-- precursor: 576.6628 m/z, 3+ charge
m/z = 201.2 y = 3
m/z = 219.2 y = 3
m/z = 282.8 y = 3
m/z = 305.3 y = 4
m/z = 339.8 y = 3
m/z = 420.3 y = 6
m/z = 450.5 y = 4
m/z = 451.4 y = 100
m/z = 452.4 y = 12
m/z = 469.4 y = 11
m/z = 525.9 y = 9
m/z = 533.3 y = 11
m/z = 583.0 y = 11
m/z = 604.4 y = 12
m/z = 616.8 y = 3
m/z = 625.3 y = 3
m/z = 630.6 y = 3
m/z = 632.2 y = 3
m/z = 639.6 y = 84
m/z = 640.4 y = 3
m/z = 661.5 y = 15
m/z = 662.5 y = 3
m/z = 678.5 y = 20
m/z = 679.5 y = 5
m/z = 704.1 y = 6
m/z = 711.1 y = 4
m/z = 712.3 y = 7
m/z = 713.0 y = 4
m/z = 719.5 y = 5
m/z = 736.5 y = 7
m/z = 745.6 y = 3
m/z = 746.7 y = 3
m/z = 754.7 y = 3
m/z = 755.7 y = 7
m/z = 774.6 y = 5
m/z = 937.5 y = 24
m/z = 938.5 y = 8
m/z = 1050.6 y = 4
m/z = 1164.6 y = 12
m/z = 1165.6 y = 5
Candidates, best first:
1) (+304.21)-EEDMLELLK(+304.21): low, 45%
2) (+304.21)-VNMSNSLNLK(+304.21): very low, 30%
More than one peptide fits the precursor and some of the fragments.
Matched peaks for the first candidate:
y1: 451.4
y1 isotope: 452.4
y6^2: 525.9
b7^2: 583.0
b8-H2O^2: 630.6
b8^2: 639.6
b3: 678.5
b3 isotope: 679.5
y6: 1050.6
b7: 1164.6

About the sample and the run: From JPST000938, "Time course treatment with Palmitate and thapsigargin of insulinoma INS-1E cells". Derived from Rattus rattus. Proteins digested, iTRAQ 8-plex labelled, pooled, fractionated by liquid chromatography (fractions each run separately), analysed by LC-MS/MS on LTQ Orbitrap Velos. Digest: trypsin. Fragmentation was carried out by CID, with LTQ Orbitrap Velos as the instrument. Fragments were measured at unit resolution, so match them within 0.5 m/z.